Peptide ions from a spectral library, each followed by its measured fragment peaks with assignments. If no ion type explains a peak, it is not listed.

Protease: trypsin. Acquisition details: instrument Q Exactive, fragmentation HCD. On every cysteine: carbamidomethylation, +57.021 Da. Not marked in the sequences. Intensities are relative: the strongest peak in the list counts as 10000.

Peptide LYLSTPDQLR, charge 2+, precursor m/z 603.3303
84.0444 Th / 1105 imm(Q-NH3)
86.0965 Th / 10000 imm(L/I)
136.0757 Th / 7837 imm(Y)
175.1187 Th / 1563 y1
249.1597 Th / 8453 a2
277.1540 Th / 4946 b2
356.1896 Th / 760 y6-H2O²⁺
416.2607 Th / 1263 y3
531.2891 Th / 5679 y4
628.3444 Th / 3778 y5
729.3869 Th / 861 y6
816.4229 Th / 4208 y7
929.5072 Th / 4686 y8
Chance of being right: 99%

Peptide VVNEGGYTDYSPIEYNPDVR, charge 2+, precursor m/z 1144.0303
171.1492 Th / 1329 a2
175.1191 Th / 1854 y1
199.1438 Th / 1428 b2
214.1186 Th / 967 internal VN
226.0820 Th / 931 internal NE-H2O
244.0926 Th / 2460 internal NE
274.1873 Th / 8247 y2
301.1143 Th / 1247 internal NEG
313.1870 Th / 1671 b3
343.1622 Th / 894 internal VNE
358.1331 Th / 829 internal NEGG
379.1613 Th / 776 internal GGYT
486.2662 Th / 4270 y4
600.3124 Th / 3018 y5
691.3376 Th / 872 a7
719.3339 Th / 925 b7
763.3748 Th / 3269 y6
892.4172 Th / 2634 y7
1102.5544 Th / 10000 y9
1189.5878 Th / 5454 y10
1352.6497 Th / 3562 y11
1467.6738 Th / 3193 y12
1568.7250 Th / 3760 y13
1569.7208 Th / 4006 y13 M+1
1731.7827 Th / 1147 y14
1788.8042 Th / 1119 y15
1845.8373 Th / 2106 y16
Chance of being right: 99%

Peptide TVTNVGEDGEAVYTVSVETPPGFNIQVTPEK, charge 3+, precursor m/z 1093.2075
227.1024 Th / 362 internal PE
247.1072 Th / 627 internal YT-H2O
265.1168 Th / 407 internal YT
302.1728 Th / 386 b3
315.1649 Th / 649 internal VTN
373.2075 Th / 2598 y3
398.2042 Th / 574 b4-H2O
399.1940 Th / 349 b4-NH3
416.2090 Th / 685 b4
474.2542 Th / 1648 y4
497.2693 Th / 417 b5-H2O
498.2573 Th / 735 b5-NH3
515.2841 Th / 1793 b5
573.3282 Th / 337 y5
615.3295 Th / 797 y11²⁺
626.3268 Th / 624 internal PPGFNI
663.8554 Th / 5703 y12²⁺
684.3531 Th / 435 y6-NH3
701.3745 Th / 505 y6
928.5120 Th / 569 y8
984.4234 Th / 371 b10-H2O
1002.4365 Th / 522 b10
1055.4684 Th / 493 b11-H2O
1056.4584 Th / 488 b11-NH3
1073.4725 Th / 1458 b11
1132.6006 Th / 743 y10
1154.5320 Th / 965 b12-H2O
1172.5352 Th / 1444 b12
1229.6521 Th / 2358 y11
1317.6055 Th / 413 b13-H2O
1318.5884 Th / 333 b13-NH3
1326.7056 Th / 10000 y12
1418.6427 Th / 490 b14-H2O
1427.7454 Th / 1766 y13
1538.8002 Th / 574 y14-H2O
1556.7942 Th / 1201 y14
1742.8815 Th / 339 y16
Chance of being right: 99%

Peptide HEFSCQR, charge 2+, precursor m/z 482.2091
84.0442 Th / 824 imm(E-H2O)
101.0710 Th / 323 imm(Q)
102.0549 Th / 1015 imm(E)
110.0712 Th / 10000 imm(H)
112.0867 Th / 293 imm(R-NH3)
120.0805 Th / 347 imm(F)
133.0429 Th / 317 imm(C(cam))
175.1185 Th / 1072 y1
239.1138 Th / 1703 a2
249.0982 Th / 881 b2-H2O
267.1085 Th / 2588 b2
396.1660 Th / 379 b3-H2O
550.2394 Th / 762 y4
697.3080 Th / 3259 y5
826.3506 Th / 2164 y6
Chance of being right: 98%